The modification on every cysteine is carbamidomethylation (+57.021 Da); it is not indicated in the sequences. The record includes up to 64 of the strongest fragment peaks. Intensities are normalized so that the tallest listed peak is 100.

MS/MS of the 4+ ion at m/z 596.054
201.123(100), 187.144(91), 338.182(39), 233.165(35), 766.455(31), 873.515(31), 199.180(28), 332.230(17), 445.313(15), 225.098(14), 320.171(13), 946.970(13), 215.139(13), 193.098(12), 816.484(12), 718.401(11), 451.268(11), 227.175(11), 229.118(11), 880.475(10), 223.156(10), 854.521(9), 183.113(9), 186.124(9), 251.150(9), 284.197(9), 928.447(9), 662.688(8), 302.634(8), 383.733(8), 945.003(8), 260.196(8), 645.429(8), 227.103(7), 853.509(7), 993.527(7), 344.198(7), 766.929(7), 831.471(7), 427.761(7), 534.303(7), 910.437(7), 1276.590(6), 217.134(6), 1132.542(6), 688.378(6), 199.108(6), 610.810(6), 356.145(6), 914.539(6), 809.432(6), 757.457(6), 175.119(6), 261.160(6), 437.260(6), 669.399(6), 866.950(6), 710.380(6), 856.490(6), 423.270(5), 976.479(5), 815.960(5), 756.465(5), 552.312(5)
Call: DIFICDGSKAEADKITDELLK
Conf.: 90%
Formula: C103H169N25O37S
Monoisotopic mass: 2380.1832 Da
Explained intensity: 31%
Neutral mass: 2380.187 Da
Peak assignments: y(3)(2+) at 187.144, a(2) at 201.123, b(2) at 229.118, y(2) at 260.196, y(6) at 718.401, y(15)(2+) at 809.432, y(7) at 831.471, y(16)(2+) at 866.950, y(17)(2+) at 946.970
Looks chimeric with: TIISHIPDDRLIMSFGSGYGGNSLLGKK (5+), giving b(2) at 215.139, y(3) at 332.230, y(4) at 445.313, b(5) at 552.312, y(6) at 645.429, y(9) at 873.515

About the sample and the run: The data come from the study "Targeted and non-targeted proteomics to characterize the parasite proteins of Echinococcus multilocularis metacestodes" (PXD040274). Sample organism: Echinococcus multilocularis. The sample: material: metacestode vesicle tissue; method: nanoLC C18, Q Exactive, data-dependent label-free. The digestion used trypsin. The experiment used HCD for fragmentation.